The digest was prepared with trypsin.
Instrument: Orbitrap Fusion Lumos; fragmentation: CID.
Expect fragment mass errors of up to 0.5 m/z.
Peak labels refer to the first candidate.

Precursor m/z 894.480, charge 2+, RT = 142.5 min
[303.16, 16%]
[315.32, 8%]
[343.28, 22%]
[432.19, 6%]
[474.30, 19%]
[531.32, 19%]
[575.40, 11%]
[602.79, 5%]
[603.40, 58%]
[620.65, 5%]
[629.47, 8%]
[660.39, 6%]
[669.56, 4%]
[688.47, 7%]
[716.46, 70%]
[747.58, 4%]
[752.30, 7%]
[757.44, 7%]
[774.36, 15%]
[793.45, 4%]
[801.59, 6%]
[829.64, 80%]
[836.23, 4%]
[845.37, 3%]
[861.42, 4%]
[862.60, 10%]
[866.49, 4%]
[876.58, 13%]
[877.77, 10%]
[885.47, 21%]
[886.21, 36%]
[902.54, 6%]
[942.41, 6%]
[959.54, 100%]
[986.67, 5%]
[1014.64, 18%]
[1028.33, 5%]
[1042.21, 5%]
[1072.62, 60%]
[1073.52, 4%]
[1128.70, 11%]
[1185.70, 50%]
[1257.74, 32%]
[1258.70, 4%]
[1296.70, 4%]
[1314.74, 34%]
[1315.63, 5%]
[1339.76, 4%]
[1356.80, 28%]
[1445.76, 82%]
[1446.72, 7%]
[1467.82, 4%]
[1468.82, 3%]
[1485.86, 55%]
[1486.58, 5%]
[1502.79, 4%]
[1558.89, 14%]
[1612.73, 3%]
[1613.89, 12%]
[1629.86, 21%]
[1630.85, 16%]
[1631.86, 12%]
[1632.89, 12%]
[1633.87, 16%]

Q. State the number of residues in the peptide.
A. Residues: 13.

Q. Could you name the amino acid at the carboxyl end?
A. That is arginine (R).

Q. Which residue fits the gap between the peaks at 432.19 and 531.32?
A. The difference is 99.13, which corresponds to valine (V), residue mass 99.07.

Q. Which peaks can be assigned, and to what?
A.
- 303.16: y2
- 315.32: a1
- 343.28: b1
- 432.19: y3
- 474.30: b2
- 531.32: y4
- 575.40: a3
- 603.40: b3
- 660.39: y5
- 688.47: a4
- 716.46: b4
- 757.44: y6-NH3
- 774.36: y6
- 801.59: a5
- 829.64: b5
- 902.54: y7
- 942.41: y8-NH3
- 959.54: y8
- 986.67: a7
- 1014.64: b7
- 1072.62: y9
- 1073.52: y9 M+1
- 1128.70: b8
- 1185.70: y10
- 1257.74: b9
- 1258.70: b9 M+1
- 1296.70: y11-H2O
- 1314.74: y11
- 1315.63: y11 M+1
- 1339.76: b10-NH3
- 1356.80: b10
- 1445.76: y12
- 1446.72: y12 M+1
- 1467.82: b11-H2O
- 1485.86: b11
- 1613.89: b12

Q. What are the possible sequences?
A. (tmt)-IMELLGQNEVEQR (prob. 99%)

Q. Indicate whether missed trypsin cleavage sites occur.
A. Zero.

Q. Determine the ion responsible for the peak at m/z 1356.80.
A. The ion b10 accounts for m/z 1356.80: the first 10 residues (IMELLGQNEV), charge 1+.

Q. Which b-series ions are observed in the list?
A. b1, b2, b3, b4, b5, b7, b8, b9, b10, b11 and b12.

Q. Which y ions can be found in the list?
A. y2, y3, y4, y5, y6, y7, y8, y9, y10, y11 and y12.